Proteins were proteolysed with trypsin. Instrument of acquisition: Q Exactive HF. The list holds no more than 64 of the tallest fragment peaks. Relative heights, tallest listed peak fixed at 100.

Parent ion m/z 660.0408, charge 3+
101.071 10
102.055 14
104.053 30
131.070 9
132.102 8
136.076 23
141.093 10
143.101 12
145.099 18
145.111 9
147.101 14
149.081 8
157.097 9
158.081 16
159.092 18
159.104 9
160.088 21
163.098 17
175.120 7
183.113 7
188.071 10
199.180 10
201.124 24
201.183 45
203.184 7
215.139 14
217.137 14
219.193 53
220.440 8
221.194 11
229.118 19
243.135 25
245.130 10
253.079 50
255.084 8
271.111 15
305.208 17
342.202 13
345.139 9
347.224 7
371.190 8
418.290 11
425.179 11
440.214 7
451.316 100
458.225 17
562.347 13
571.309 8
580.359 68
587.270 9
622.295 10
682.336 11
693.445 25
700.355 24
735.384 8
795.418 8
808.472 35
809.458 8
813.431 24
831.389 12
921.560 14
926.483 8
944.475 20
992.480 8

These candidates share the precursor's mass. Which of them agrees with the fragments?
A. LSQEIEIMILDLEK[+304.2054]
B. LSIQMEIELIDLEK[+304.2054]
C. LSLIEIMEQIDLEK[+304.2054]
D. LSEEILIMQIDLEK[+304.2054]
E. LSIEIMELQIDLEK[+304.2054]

LSQEIEIMILDLEK[+304.2054], option A.

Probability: 0.99
Explained peaks: 101.071: imm(Q); 102.055: imm(E); 104.053: imm(M); 183.113: b(2)-H2O; 201.124: b(2); 215.139: EI-CO internal; 217.137: IM-CO internal; 229.118: LD internal; 243.135: EI internal; 245.130: IM internal; 342.202: ILD internal; 345.139: SQE internal; 347.224: y(3)(2+); 371.190: QEI internal; 440.214: b(4)-H2O; 451.316: y(1); 458.225: b(4); 562.347: y(2)-H2O; 571.309: b(5); 580.359: y(2); 682.336: b(6)-H2O; 693.445: y(3); 700.355: b(6); 795.418: b(7)-H2O; 808.472: y(4); 813.431: b(7); 921.560: y(5); 944.475: b(8)